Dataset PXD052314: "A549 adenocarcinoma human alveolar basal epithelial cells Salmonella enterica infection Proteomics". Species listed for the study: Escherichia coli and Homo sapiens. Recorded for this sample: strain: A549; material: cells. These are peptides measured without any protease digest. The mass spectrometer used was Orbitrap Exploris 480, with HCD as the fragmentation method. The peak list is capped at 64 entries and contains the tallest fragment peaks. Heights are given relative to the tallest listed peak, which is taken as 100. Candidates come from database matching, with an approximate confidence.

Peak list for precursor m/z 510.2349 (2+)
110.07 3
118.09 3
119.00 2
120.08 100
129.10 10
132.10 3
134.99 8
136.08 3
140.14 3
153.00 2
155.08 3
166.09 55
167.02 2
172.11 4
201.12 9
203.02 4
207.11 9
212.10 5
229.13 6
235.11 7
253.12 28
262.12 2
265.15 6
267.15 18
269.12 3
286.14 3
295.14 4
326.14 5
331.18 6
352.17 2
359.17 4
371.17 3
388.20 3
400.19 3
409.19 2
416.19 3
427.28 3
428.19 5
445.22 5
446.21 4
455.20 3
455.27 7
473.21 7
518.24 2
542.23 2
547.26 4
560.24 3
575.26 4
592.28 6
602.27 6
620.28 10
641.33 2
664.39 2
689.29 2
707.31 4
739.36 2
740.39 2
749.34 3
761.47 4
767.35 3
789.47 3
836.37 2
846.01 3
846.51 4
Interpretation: FFGGPGGFSF
Match confidence: very strong, 99%
Formula: C52H62N10O12
Monoisotopic mass: 1018.4549 Da
Mass error: +0.4 ppm
Explained intensity: 63%
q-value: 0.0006
Protein match: DnaJ homolog subfamily C member 7 (DNAJC7, Q99615)
Protein positions: 472-481
Protein's organism: Homo sapiens
Order not fixed by the main ion series: P5-G7
Fragment matches: 120.08 is immonium F, 166.09 is y1, 253.12 is y2, 267.15 is a2, 620.28 is b7, 235.11 is y2-H2O, 602.27 is b7-H2O, 592.28 is a7, 212.10 is internal GGP, 359.17 is internal FGGP, 295.14 is b2, 446.21 is internal PGGFS, 707.31 is y8-H2O, 749.34 is b8-H2O, 269.12 is internal GGPG, 767.35 is b8, 155.08 is internal GP, 400.19 is y3, 262.12 is internal FGG, 836.37 is b9-H2O, 352.17 is b3, 739.36 is a8, 409.19 is b4